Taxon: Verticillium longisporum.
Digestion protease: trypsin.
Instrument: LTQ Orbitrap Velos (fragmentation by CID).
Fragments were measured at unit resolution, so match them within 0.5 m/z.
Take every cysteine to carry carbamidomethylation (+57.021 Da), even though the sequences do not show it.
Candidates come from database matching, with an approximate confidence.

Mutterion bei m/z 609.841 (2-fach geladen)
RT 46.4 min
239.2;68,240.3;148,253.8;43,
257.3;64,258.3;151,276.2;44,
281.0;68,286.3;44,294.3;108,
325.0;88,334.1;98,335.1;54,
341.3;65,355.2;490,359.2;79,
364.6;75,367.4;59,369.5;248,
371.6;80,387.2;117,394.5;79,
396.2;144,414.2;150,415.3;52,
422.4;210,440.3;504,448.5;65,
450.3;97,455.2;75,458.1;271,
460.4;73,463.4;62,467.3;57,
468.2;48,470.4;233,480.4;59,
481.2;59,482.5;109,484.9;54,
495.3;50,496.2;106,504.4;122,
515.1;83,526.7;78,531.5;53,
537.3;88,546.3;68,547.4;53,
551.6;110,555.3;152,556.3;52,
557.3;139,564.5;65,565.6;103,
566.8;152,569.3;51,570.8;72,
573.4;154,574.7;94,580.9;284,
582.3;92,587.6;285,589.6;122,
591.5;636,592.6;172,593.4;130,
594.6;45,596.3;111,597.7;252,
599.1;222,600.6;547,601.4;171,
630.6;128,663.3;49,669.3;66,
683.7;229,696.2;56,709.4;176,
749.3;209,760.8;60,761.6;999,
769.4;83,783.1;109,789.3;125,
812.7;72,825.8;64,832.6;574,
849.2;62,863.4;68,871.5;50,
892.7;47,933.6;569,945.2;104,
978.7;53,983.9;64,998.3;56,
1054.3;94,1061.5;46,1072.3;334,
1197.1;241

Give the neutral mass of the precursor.
1217.667 Da, from (m/z − 1.00728) × 2.

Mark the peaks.
470.4: y4+, 557.3: y5+ +S, 761.6: y7+ +FG, 832.6: y8+ +A, 933.6: y9+ +T, 286.3: b3+ +DGI, 387.2: b4+ +T, 458.1: b5+ +A, 749.3: b8+ +FGS, 1072.3: b11+ +PII, 355.2: y3-H2O+, 596.3: y6-H2O+, 440.3: b5-H2O+, 258.3: a3+, 359.2: a4+, 600.6: precursor-H2O++

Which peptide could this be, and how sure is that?
DGITAFGSPIIK
Chance of being right: 99%